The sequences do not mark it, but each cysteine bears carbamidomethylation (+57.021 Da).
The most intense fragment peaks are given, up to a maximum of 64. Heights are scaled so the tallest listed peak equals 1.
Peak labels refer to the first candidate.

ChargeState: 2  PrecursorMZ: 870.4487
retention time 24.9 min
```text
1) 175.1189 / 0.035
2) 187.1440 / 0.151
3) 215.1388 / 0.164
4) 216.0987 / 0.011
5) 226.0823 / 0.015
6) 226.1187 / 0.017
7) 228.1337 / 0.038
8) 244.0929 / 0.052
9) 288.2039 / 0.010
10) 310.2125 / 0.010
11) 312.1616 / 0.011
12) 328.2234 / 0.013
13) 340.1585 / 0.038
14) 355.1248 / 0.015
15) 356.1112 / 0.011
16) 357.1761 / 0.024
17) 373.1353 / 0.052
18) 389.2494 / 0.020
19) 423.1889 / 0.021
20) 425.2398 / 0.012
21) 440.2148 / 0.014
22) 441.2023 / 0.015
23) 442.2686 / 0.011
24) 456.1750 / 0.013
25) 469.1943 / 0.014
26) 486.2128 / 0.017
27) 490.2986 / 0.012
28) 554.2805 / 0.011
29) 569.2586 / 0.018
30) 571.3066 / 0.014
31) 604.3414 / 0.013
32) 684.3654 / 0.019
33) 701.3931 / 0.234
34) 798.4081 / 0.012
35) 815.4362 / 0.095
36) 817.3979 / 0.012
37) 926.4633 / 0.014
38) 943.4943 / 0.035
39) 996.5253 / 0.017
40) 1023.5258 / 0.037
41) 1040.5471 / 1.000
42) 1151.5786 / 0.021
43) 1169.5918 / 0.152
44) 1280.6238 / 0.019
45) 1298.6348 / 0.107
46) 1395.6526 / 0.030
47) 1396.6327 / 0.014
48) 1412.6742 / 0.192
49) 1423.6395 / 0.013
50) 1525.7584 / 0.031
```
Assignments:
175.1189,y1 +R
288.2039,y2 +I
389.2494,y3 +T
490.2986,y4 +T
604.3414,y5 +N
701.3931,y6 +P
815.4362,y7 +N
943.4943,y8 +Q
1040.5471,y9 +P
1169.5918,y10 +E
1298.6348,y11 +E
1412.6742,y12 +N
1525.7584,y13 +I
215.1388,b2 +TL
328.2234,b3 +I
442.2686,b4 +N
571.3066,b5 +E
684.3654,y6-17
798.4081,y7-17
926.4633,y8-17
1023.5258,y9-17
1151.5786,y10-18
1280.6238,y11-18
1395.6526,y12-17
310.2125,b3-18
425.2398,b4-17
554.2805,b5-17
187.1440,a2
216.0987,int. NT
226.0823,int. NE-18
226.1187,int. PQ
228.1337,int. IN
244.0929,int. NE
340.1585,int. PQN
355.1248,int. NEE-18
357.1761,int. INE
373.1353,int. NEE
Candidate peptides:
- TLINEEPQNPNTTIR: 0.99
PTMs: none; Calculated monoisotopic mass: 1738.8850 Da; Precursor mass error: -1.2 ppm; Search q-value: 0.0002; Organism: Apis mellifera

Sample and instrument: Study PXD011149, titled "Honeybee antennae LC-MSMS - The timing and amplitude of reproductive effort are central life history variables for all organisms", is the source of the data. Species of origin: Apis mellifera. The study asks why honey bees selected for royal jelly production raise far more queens, focusing on sensory differences in nurse bees. Antennal proteomes of nurse bees from unselected Italian bees and royal jelly bees (3 colonies each) were compared by label-free quantification. Protein cleavage by trypsin. Run on Q Exactive.